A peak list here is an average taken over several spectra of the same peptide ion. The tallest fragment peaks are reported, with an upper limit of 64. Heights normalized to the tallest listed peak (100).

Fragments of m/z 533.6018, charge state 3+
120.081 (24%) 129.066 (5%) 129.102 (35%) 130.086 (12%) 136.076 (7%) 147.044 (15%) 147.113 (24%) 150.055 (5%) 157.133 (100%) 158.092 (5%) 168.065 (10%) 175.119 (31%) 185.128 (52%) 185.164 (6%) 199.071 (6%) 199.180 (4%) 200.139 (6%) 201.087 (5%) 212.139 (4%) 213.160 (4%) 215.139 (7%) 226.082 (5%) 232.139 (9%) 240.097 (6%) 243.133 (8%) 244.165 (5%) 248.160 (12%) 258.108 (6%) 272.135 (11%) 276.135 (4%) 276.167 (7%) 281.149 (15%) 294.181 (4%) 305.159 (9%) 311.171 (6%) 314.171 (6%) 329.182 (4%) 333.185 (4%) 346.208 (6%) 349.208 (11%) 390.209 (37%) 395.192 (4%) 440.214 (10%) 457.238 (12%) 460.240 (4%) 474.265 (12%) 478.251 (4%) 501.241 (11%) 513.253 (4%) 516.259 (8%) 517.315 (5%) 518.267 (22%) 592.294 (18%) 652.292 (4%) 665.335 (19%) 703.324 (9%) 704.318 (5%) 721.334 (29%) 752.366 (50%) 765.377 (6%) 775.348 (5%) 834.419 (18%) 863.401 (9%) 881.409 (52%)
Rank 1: KAEQY(+31.99)LLENETTK
Posterior probability: 99%
Elemental formula: C68H111N17O27 | Theoretical neutral mass: 1597.7835 Da | Share of listed intensity explained: 28% | Bond coverage: 11 of 12 | Source protein: Aspartate aminotransferase (aspC, P00509) | Organism: Escherichia coli
Assignments:
129.102: y1-H2O
721.334: y6
147.113: y1
834.419: y7
592.294: y5
130.086: y1-NH3
457.238: b4
248.160: y2
349.208: y3
440.214: b4-NH3
703.324: y6-H2O
136.076: Imm-Y
311.171: b3-H2O
200.139: b2
765.377: b6
704.318: y6-H2O 13C
652.292: b5
460.240: y4-H2O
329.182: b3
478.251: y4

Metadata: The sample under study is from Escherichia coli. Fragmented using HCD.